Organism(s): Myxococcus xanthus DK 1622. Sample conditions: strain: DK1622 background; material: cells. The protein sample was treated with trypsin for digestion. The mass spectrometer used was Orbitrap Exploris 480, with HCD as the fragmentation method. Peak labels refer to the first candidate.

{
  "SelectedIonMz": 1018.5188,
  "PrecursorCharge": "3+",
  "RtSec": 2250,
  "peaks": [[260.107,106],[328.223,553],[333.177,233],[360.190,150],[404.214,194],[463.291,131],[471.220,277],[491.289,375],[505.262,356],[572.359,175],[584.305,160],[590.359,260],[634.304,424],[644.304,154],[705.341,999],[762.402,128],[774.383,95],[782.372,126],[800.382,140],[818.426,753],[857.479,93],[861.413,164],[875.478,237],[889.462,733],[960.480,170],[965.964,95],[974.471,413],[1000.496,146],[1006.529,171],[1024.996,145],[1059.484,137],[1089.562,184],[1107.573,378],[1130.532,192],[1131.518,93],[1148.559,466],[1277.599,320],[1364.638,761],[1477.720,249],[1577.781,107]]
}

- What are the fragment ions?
  y3 333.177
y4 404.214
y5 505.262
y6 634.304
y7 705.341
y8 818.426
y9 889.462
y11 1148.559
y12 1277.599
y13 1364.638
y14 1477.720
y19²⁺ 974.471
y20²⁺ 1024.996
b3 328.223
b4 491.289
b5 590.359
y10-NH3 1000.496
y19-NH3²⁺ 965.964
b8-NH3 857.479
b10-NH3 1089.562
a4 463.291
int(MQ) 260.107
int(PTSGQ) 471.220
int(PTSGQL) 584.305

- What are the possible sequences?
  #1 TILYVNGIMTPTSGQLSEMQAIAETADAK, 90%